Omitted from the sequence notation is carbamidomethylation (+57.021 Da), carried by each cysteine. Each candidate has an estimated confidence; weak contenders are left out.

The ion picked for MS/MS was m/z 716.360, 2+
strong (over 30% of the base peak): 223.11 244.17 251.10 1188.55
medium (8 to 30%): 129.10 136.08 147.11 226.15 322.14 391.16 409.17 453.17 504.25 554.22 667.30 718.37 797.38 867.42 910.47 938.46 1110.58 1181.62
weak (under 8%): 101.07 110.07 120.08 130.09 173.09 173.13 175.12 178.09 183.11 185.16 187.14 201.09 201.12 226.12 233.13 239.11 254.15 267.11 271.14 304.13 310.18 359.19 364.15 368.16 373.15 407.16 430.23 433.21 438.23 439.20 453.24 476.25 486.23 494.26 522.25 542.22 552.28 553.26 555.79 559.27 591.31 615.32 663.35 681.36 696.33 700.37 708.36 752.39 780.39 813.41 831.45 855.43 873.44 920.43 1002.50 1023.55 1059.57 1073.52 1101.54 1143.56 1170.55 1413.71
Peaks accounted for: 147.11 = y1, 244.17 = y2, 359.19 = y3, 430.23 = y4, 559.27 = y5, 696.33 = y6, 797.38 = y7, 910.47 = y8, 1023.55 = y9, 1110.58 = y10, 555.79 = y10²⁺, 1181.62 = y11, 591.31 = y11²⁺, 251.10 = b2, 322.14 = b3, 409.17 = b4, 522.25 = b5, 873.44 = b8, 1002.50 = b9, 1073.52 = b10, 1188.55 = b11, 129.10 = y1-H2O, 130.09 = y1-NH3, 226.15 = y2-H2O, 304.13 = b3-H2O, 391.16 = b4-H2O, 504.25 = b5-H2O, 718.37 = b7-H2O, 855.43 = b8-H2O, 1170.55 = b11-H2O, 223.11 = a2, 494.26 = a5, 173.09 = internal EA-CO, 173.13 = internal SI-CO, 183.11 = internal SI-H2O, 201.09 = internal EA, 201.12 = internal SI, 239.11 = internal TH, 267.11 = internal HE, 368.16 = internal THE, 453.17 = internal HEAD, 110.07 = H immonium, 136.08 = Y immonium
Matches:
#1 SYASIITHEADPK, probability 0.99
Elemental formula: C63H98N16O22
Monoisotopic mass: 1430.7042 Da
Explained intensity: 77%
Protein: Band 7 domain-containing protein (SMACR_08263, A0A8S8ZQP6)
Position in protein: 55-67
Neutral mass: 1430.705 Da
Residues the ladder does not order: S1-Y2

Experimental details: Sample: Sordaria macrospora. The sample: material: mycelium; medium: biomalt maize medium (BMM), liquid; time: 3 days growth; extract: anti-TagRFP-T pulldown, in-gel tryptic digest. Proteins were digested with trypsin. Data were collected on Q Exactive HF. Fragments with a clear isotope pattern were recalculated as singly charged ions.